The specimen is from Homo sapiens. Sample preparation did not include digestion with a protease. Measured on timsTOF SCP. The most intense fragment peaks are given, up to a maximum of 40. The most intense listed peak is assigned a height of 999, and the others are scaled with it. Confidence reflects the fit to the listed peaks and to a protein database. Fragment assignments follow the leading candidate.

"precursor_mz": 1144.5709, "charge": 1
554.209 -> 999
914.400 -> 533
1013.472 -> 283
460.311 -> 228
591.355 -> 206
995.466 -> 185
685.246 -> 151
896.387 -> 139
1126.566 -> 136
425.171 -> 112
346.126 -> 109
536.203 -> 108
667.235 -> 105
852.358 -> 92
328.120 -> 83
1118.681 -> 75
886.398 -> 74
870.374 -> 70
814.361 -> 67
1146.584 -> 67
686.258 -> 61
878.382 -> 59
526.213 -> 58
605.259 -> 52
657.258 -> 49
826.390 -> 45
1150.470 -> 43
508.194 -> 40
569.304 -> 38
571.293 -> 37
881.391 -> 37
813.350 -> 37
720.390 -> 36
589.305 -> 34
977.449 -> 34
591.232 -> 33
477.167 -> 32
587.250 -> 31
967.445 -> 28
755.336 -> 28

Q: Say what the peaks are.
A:
  460.311 y4
  591.355 y5 +M
  720.390 y6 +E
  425.171 b4
  554.209 b5 +E
  685.246 b6 +M
  813.350 b7 +K
  914.400 b8 +T
  1013.472 b9 +V
  536.203 b5-H2O
  667.235 b6-H2O
  896.387 b8-H2O
  995.466 b9-H2O
  526.213 a5
  657.258 a6
  886.398 a8
  1126.566 prec-H2O
  328.120 int SEE-H2O
  346.126 int SEE
  477.167 int SEEM
  686.258 b6 isotope

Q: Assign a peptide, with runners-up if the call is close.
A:
* [Gln->pyro-Glu]-QPSEEMKTVL (99%)

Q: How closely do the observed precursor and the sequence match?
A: Theoretical m/z = 1144.5555, thus error = +13.5 ppm.

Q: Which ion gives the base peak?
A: You are looking at b5 at m/z 554.209, which corresponds to the first 5 residues (QPSEE), charge 1+.